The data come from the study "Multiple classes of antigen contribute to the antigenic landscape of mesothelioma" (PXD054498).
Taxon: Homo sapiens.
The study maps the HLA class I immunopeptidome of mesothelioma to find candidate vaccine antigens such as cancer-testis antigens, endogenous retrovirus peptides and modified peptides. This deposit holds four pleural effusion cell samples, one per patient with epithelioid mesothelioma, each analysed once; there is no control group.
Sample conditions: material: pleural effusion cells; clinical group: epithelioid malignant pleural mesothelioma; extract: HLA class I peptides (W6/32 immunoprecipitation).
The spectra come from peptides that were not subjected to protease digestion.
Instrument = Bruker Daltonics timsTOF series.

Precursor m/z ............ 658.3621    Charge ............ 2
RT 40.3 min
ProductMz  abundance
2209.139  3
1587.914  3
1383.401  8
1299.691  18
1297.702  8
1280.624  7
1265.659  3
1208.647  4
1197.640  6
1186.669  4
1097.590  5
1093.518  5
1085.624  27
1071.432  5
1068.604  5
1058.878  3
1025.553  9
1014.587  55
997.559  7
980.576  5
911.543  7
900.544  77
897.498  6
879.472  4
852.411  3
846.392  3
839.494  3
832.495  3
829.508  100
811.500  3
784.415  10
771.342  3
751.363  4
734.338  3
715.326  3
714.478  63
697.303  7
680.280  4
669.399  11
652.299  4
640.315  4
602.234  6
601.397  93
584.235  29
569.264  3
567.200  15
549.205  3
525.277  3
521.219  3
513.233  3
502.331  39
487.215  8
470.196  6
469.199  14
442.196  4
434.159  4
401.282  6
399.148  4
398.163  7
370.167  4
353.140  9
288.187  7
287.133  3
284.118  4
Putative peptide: ETANADIVTLLR (99%)
PTMs: none | Molecular formula: C56H98N16O20 | Calculated monoisotopic mass: 1314.7143 Da | Mass error: -3.6 ppm | Intensity explained: 68% | Cleavages seen: 9 of 11 | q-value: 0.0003 | Organism: Homo sapiens | Measured neutral mass: 1314.710 Da | Residues whose order the peaks leave open: L10-R12
Peak identities: 284.118 [b3-H2O], 287.133 [TAN internal], 398.163 [b4-H2O], 399.148 [b4-NH3], 401.282 [y3], 469.199 [b5-H2O], 470.196 [b5-H2O isotope], 487.215 [b5], 502.331 [y4], 601.397 [y5], 602.234 [b6], 697.303 [b7-H2O], 714.478 [y6], 715.326 [b7], 811.500 [y7-H2O], 829.508 [y7], 900.544 [y8], 997.559 [y9-NH3], 1014.587 [y9], 1068.604 [y10-NH3], 1085.624 [y10], 1186.669 [y11]